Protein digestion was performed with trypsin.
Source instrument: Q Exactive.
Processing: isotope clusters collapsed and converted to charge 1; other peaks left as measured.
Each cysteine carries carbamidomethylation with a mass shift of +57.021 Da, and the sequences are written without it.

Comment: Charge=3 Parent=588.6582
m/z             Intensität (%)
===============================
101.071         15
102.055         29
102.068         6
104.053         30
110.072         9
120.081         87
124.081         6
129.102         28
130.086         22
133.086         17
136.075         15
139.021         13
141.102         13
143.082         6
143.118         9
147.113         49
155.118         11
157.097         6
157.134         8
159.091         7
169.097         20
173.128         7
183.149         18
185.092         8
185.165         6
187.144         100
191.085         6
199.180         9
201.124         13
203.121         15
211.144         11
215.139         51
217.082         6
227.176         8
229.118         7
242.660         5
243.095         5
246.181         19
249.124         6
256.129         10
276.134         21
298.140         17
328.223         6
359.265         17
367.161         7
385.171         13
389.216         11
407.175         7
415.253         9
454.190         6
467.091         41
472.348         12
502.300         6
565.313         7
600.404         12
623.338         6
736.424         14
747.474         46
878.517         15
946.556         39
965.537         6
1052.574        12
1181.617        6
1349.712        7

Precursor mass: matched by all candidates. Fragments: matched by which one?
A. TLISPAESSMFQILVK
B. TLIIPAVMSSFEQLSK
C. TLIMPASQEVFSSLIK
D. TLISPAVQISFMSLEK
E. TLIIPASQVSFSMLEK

The answer is TLISPAESSMFQILVK, option A.

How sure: 99%
Interpreted peaks: 101.071 imm(Q), 102.055 imm(E), 104.053 imm(M), 120.081 imm(F), 129.102 y1-18, 130.086 y1-17, 141.102 PA-28 internal, 147.113 y1, 157.097 SP-28 internal, 169.097 PA internal, 173.128 IS-28 internal, 185.092 SP internal, 187.144 a2, 199.180 LI-28 internal, 201.124 IS internal, 215.139 b2, 217.082 ES internal, 227.176 LI internal, 246.181 y2, 256.129 SPA internal, 276.134 FQ internal, 298.140 PAE internal, 328.223 b3, 359.265 y3, 385.171 SPAE internal, 389.216 FQI internal, 407.175 MFQ internal, 415.253 b4, 472.348 y4, 502.300 FQIL internal, 600.404 y5, 747.474 y6, 878.517 y7, 965.537 y8, 1052.574 y9, 1181.617 y10, 1349.712 y12